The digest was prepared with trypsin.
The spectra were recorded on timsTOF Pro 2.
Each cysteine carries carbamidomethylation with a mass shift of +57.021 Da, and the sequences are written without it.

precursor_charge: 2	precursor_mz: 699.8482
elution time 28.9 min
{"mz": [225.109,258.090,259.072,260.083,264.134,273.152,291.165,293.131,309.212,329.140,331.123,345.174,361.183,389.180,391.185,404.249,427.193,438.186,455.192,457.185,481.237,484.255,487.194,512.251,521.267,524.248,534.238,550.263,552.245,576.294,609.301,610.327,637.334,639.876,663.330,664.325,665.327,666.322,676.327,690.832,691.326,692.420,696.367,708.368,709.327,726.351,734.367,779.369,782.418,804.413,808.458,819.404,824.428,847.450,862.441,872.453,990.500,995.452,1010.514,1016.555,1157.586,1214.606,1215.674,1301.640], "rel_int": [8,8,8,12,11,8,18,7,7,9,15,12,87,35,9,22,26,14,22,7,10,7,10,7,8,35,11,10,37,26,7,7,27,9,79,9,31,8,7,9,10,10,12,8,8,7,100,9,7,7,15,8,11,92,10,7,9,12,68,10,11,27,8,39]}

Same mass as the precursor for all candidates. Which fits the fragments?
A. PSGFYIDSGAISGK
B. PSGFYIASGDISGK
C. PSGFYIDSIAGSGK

Best fit: B
The matched b and y ions number 12 for A, 14 for B and 10 for C.

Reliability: secure
Marked peaks: 273.152 [y3-H2O] | 291.165 [y3] | 331.123 [internal-ASGD] | 389.180 [b4] | 404.249 [y4] | 455.192 [internal-SGFY] | 524.248 [a5] | 534.238 [b5-H2O] | 552.245 [b5] | 576.294 [y6] | 637.334 [a6] | 663.330 [y7] | 665.327 [b6] | 690.832 [p-H2O++] | 691.326 [p-NH3++] | 734.367 [y8] | 847.450 [y9] | 995.452 [b10] | 1010.514 [y10] | 1157.586 [y11] | 1214.606 [y12] | 1301.640 [y13]